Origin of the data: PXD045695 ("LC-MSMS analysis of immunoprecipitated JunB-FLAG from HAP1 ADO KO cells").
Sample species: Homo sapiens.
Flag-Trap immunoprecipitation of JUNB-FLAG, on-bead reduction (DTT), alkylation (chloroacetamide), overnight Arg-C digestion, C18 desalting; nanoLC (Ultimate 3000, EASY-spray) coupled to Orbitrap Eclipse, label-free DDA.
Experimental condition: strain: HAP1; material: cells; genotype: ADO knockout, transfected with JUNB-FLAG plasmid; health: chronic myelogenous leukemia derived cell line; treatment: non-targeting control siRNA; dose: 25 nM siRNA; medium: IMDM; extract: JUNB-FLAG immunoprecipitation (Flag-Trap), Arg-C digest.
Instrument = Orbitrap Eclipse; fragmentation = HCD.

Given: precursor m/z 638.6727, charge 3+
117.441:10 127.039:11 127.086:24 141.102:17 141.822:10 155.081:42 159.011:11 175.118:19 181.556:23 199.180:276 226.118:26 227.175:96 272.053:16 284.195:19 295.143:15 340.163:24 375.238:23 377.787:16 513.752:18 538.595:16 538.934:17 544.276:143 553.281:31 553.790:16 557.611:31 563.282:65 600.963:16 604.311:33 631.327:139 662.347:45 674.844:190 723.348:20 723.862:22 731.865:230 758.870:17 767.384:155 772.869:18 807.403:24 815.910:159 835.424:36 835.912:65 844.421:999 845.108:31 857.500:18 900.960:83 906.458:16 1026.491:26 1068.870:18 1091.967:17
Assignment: LLGPANSGVARTDASESIR (confident, 99%)
Calculated mass: 1912.9967 Da; Mass error: -0.2 ppm; Bond coverage: 11 of 18; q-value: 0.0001; Species: Homo sapiens; Precursor neutral mass: 1912.996 Da; Residues whose order the peaks leave open: G8-V9, A10-D13, A14-E16, S17-I18
Marked peaks:
117.441 10 none
127.039 11 none
127.086 24 internal GP-CO
141.102 17 none
141.822 10 none
155.081 42 internal GP
159.011 11 none
175.118 19 y1
181.556 23 none
199.180 276 a2
226.118 26 internal GPA
227.175 96 b2
272.053 16 none
284.195 19 b3
295.143 15 none
340.163 24 internal GPAN
375.238 23 y3
377.787 16 none
513.752 18 none
538.595 16 none
538.934 17 none
544.276 143 y10-H2O²⁺
553.281 31 y10²⁺
553.790 16 none
557.611 31 none
563.282 65 y17³⁺
600.963 16 none
604.311 33 none
631.327 139 y12²⁺
662.347 45 y6
674.844 190 y13²⁺
723.348 20 y14-NH3²⁺
723.862 22 none
731.865 230 y14²⁺
758.870 17 y15-NH3²⁺
767.384 155 y15²⁺
772.869 18 none
807.403 24 y16-NH3²⁺
815.910 159 y16²⁺
835.424 36 y17-H2O²⁺
835.912 65 y17-NH3²⁺
844.421 999 y17²⁺
845.108 31 none
857.500 18 none
900.960 83 y18²⁺
906.458 16 none
1026.491 26 none
1068.870 18 none
1091.967 17 none